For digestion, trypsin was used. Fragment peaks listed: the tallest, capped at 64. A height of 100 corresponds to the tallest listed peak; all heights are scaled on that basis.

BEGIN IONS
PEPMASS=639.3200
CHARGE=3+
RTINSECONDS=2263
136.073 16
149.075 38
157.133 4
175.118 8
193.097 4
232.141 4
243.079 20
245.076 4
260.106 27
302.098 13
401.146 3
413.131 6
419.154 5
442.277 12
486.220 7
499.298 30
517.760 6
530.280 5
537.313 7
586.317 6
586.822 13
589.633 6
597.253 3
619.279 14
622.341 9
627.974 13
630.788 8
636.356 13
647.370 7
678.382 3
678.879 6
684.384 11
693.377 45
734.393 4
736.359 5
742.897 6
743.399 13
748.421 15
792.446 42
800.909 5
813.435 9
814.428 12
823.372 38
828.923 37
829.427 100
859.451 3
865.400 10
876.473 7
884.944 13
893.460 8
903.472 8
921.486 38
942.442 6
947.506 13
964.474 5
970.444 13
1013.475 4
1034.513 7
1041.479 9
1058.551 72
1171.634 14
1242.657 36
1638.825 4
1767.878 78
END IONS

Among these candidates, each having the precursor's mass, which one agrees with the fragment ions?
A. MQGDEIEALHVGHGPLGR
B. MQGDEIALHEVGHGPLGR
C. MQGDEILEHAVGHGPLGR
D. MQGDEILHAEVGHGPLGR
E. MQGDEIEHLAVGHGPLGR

Choice B, MQGDEIALHEVGHGPLGR. Matched b and y ions stand at 12 for A, 16 for B, 12 for C, 13 for D and 12 for E.

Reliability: high
Identified fragments: y1 175.118, y2 232.141, y4 442.277, y5 499.298, y6 636.356, y7 693.377, y8 792.446, y9 921.486, y10 1058.551, y11 1171.634, y11^2 586.317, y12 1242.657, y13^2 678.382, y14^2 742.897, y16^2 828.923, b2 260.106, y9-H2O 903.472, y14-NH3^2 734.393, y16-H2O 1638.825, y17-NH3 1767.878, b2-NH3 243.079, internal-DE 245.076, internal-GDE 302.098